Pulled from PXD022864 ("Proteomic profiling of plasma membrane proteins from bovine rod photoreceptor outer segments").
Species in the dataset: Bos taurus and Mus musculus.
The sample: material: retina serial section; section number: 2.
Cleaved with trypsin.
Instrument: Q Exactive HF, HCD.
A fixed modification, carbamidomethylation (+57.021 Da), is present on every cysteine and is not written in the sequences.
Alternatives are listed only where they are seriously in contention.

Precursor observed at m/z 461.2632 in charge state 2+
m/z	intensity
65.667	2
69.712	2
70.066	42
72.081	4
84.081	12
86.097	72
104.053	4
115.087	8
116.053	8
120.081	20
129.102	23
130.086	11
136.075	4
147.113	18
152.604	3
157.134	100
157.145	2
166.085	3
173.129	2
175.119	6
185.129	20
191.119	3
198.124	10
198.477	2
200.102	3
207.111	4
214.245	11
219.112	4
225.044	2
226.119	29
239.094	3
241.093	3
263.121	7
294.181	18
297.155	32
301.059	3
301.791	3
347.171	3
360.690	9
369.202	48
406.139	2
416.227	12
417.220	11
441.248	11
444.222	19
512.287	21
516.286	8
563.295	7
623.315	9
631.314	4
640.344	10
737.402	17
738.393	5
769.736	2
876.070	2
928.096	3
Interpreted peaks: 157.134 [a2], 86.097 [immonium L/I], 369.202 [y6^2], 70.066 [immonium P], 297.155 [internal PQA], 226.119 [internal PQ], 129.102 [y1-H2O], 512.287 [y4], 185.129 [b2], 120.081 [immonium F], 444.222 [internal PQAF], 147.113 [y1], 294.181 [y2], 737.402 [y6], 84.081 [immonium K-NH3], 441.248 [y3], 130.086 [y1-NH3], 198.124 [internal PQ-CO], 640.344 [y5], 623.315 [y5-NH3], 360.690 [y6-NH3^2], 219.112 [internal AF], 200.102 [internal QA], 191.119 [internal AF-CO], 347.171 [internal QAF]
Proposed peptide: ALPQAFFK, 0.99
Modifications: none
Calculated monoisotopic mass: 920.5120 Da
Precursor error: -0.2 ppm
Bonds covered: 6 of 7
Organism: Mus musculus